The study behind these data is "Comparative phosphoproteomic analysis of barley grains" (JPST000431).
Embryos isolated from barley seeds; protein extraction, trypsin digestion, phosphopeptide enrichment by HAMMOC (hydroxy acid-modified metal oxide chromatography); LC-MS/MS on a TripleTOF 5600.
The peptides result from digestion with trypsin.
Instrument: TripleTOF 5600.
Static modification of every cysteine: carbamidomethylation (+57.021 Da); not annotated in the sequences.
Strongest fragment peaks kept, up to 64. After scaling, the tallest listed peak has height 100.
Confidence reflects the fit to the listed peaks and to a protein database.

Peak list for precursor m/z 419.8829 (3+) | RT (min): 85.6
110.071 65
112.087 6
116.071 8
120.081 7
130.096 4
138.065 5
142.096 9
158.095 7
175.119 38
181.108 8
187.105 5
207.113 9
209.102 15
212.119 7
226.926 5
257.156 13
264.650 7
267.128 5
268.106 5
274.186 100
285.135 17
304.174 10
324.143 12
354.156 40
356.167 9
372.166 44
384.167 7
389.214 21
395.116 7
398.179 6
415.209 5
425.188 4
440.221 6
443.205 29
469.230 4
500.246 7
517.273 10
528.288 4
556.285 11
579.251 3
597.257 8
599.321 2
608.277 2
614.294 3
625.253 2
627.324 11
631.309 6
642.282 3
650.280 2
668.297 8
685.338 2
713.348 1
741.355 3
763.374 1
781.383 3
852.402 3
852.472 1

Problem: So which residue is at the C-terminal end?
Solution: R, arginine.

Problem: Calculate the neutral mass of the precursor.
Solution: Neutral mass: 1256.627 Da; formula: (m/z − 1.00728) × 3.

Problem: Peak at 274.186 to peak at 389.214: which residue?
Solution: The step is 115.028; aspartate (D) has residue mass 115.027 and matches it.

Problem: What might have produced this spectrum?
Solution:
#1 SFHALANQDVR, very high

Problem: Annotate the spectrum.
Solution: 274.186 (y2), 110.071 (immonium H), 372.166 (b3), 354.156 (b3-H2O), 175.119 (y1), 443.205 (b4), 389.214 (y3), 285.135 (internal-FH), 209.102 (internal-HA), 556.285 (b5), 627.324 (b6), 517.273 (y4), 207.113 (a2), 181.108 (internal-HA-CO), 500.246 (y4-NH3), 158.095 (y1-NH3), 120.081 (immonium F), 112.087 (immonium R-NH3), 631.309 (y5), 415.209 (a4), 425.188 (b4-H2O), 528.288 (a5), 852.402 (b8-NH3), 614.294 (y5-NH3), 741.355 (b7)

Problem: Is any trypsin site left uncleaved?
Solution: Count: 0.